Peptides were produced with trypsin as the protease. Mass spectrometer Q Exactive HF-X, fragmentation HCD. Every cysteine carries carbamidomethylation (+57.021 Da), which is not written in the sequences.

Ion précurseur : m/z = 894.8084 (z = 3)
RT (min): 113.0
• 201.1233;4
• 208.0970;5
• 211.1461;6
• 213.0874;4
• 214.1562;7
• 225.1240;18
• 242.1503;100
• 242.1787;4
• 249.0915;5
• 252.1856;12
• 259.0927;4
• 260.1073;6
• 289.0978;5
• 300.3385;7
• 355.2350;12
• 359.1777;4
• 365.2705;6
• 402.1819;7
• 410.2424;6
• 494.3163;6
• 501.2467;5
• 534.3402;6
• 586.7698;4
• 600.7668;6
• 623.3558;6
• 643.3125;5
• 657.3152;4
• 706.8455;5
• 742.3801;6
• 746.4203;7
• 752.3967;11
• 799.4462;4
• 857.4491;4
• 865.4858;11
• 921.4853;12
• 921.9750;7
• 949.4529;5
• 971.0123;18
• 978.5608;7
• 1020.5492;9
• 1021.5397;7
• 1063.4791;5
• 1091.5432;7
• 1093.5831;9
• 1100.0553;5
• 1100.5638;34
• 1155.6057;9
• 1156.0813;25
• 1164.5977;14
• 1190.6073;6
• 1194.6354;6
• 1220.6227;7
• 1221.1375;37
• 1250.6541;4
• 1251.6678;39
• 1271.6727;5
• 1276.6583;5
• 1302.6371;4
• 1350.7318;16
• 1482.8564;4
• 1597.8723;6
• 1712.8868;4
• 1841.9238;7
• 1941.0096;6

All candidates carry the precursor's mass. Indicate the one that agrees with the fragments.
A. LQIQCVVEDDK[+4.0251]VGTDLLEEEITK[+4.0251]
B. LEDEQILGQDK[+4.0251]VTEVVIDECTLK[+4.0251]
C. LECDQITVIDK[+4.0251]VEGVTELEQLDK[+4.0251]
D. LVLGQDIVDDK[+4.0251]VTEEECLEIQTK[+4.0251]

A; LQIQCVVEDDK[+4.0251]VGTDLLEEEITK[+4.0251].

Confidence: 0.99
Peak labels: a2 at 214.1562 | b2-NH3 at 225.1240 | b2 at 242.1503 | y2 at 252.1856 | internal-EE at 259.0927 | internal-CV at 260.1073 | internal-QC at 289.0978 | b3 at 355.2350 | internal-CVV at 359.1777 | y3 at 365.2705 | internal-IQC at 402.1819 | y4 at 494.3163 | internal-IQCV at 501.2467 | y5 at 623.3558 | b5 at 643.3125 | b6 at 742.3801 | y6 at 752.3967 | y14++ at 799.4462 | y7 at 865.4858 | y16++ at 921.4853 | y17++ at 971.0123 | y8 at 978.5608 | y18++ at 1020.5492 | b18-H2O++ at 1021.5397 | y19-H2O++ at 1091.5432 | y9 at 1093.5831 | y19++ at 1100.5638 | y20-H2O++ at 1155.6057 | y20-NH3++ at 1156.0813 | y20++ at 1164.5977 | y10 at 1194.6354 | y21++ at 1221.1375 | y11 at 1251.6678 | y22-NH3++ at 1276.6583 | y12 at 1350.7318 | y13 at 1482.8564 | y14 at 1597.8723 | y15 at 1712.8868 | y16 at 1841.9238 | y17 at 1941.0096